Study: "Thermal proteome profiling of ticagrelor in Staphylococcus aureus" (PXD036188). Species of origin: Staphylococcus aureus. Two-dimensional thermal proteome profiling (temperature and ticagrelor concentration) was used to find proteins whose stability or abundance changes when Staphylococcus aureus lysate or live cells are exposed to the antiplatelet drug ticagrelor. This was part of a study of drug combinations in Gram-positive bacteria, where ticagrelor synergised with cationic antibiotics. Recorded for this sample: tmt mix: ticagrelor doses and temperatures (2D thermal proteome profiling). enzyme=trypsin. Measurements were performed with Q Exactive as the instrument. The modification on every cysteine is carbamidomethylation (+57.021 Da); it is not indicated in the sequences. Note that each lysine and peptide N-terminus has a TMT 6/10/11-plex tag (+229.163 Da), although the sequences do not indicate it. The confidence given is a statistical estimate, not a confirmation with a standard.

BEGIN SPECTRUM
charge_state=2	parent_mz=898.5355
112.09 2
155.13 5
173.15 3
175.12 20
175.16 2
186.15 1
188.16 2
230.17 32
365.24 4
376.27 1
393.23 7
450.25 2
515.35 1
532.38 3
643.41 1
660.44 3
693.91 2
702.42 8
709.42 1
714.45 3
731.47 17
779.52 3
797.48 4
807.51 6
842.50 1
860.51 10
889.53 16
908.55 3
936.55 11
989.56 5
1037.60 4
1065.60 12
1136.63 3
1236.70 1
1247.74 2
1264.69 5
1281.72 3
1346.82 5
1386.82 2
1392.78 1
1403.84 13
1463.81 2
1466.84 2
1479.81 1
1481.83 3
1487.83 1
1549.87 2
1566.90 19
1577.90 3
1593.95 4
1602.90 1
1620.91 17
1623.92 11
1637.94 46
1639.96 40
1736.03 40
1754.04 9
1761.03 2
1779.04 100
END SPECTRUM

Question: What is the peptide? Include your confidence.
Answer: YGKEEAQKR
ID confidence: secure, 99%

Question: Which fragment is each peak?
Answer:
* 175.12 = y1+
* 532.38 = y2+
* 660.44 = y3+
* 731.47 = y4+
* 860.51 = y5+
* 989.56 = y6+
* 1346.82 = y7+
* 1403.84 = y8+
* 702.42 = y8++
* 393.23 = b1+
* 450.25 = b2+
* 807.51 = b3+
* 936.55 = b4+
* 1065.60 = b5+
* 1136.63 = b6+
* 1264.69 = b7+
* 515.35 = y2-NH3+
* 643.41 = y3-NH3+
* 714.45 = y4-NH3+
* 842.50 = y5-H2O+
* 1386.82 = y8-NH3+
* 693.91 = y8-NH3++
* 365.24 = a1+
* 779.52 = a3+
* 908.55 = a4+
* 1037.60 = a5+
* 1236.70 = a7+
* 889.53 = precursor-H2O++
* 112.09 = immonium R-NH3
* 230.17 = tag ion